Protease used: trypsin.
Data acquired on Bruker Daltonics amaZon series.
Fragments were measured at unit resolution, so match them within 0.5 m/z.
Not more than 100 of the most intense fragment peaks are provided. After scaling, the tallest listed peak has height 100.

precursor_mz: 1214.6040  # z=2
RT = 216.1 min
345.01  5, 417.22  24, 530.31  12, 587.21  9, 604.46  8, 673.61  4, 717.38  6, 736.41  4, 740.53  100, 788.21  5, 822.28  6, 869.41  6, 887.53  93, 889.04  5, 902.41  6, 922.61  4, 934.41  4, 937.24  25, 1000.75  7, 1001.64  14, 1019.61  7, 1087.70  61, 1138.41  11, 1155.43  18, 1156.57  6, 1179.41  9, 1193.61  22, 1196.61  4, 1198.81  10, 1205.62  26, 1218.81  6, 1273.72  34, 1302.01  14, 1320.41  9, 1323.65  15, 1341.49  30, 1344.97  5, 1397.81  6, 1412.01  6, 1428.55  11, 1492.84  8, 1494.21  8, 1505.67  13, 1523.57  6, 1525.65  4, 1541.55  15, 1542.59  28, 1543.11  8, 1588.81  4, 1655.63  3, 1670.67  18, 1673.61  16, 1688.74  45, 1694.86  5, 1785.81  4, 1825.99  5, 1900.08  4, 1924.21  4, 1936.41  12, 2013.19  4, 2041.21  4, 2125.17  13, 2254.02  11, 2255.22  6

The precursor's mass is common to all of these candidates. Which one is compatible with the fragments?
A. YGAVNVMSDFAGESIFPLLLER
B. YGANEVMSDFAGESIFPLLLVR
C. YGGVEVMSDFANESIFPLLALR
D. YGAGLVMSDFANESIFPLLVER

A fits best.

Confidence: 99%
Peak identities:
417.22	y3
530.31	y4
587.21	b6-NH3
604.46	b6
717.38	b7-H2O
740.53	y6
822.28	b8
869.41	y7-H2O
887.53	y7
937.24	b9
1000.75	y8
1019.61	y18++
1087.70	y9
1138.41	b11-NH3
1155.43	b11
1156.57	b11 isotope
1198.81	y10-H2O
1205.62	prec-H2O++
1273.72	y11
1323.65	b13-H2O
1341.49	b13
1344.97	y12
1428.55	b14
1523.57	b15-H2O
1541.55	b15
1588.81	y14-H2O
1670.67	b16-H2O
1688.74	b16
1785.81	b17
1924.21	y17
2125.17	b20
2254.02	b21
2255.22	b21 isotope